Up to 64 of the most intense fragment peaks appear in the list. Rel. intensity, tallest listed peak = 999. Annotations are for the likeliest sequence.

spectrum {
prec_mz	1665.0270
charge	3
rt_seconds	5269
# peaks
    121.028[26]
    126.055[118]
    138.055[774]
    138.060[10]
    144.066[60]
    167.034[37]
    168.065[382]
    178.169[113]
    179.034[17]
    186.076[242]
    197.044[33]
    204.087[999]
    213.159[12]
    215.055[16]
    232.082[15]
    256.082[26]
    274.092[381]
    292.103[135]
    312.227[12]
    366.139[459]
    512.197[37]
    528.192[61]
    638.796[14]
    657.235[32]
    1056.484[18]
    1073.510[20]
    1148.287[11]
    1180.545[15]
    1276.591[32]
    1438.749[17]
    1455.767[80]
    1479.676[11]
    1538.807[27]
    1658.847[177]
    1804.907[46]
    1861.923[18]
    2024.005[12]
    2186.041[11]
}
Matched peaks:
* 1073.510 = y(10)
* 213.159 = b(2) +VL
* 312.227 = b(3) +V
* 1056.484 = y(10)-NH3
* 138.055 = HexNAc fragment oxonium
* 144.066 = HexNAc fragment oxonium
* 168.065 = HexNAc-2H2O oxonium
* 186.076 = HexNAc-H2O oxonium
* 204.087 = HexNAc oxonium
* 274.092 = NeuAc-H2O oxonium
* 292.103 = NeuAc oxonium
* 366.139 = HexHexNAc oxonium
* 512.197 = HexHexNAcFuc oxonium
* 528.192 = Hex2HexNAc oxonium
* 657.235 = HexHexNAcNeuAc oxonium
* 1455.767 = Y0
* 1658.847 = Y1
* 1804.907 = Y1+Fuc
* 1861.923 = Y2
* 2024.005 = Y3
* 2186.041 = Y4
Match: VLVAPPSEEANTTK, glycosylated (about 3535 Da of glycan, composition uncertain), taking the precursor as the M+2 isotope peak (fairly confident, 90%)
Neutral mass: 4992.059 Da

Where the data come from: Conditions of this sample: organism: Mus musculus; material: brain; treatment: untreated; extract: C18 desalting, MAX then HILIC glycopeptide enrichment. The proteins underwent trypsin digestion. Acquisition: HCD on Orbitrap Fusion Lumos.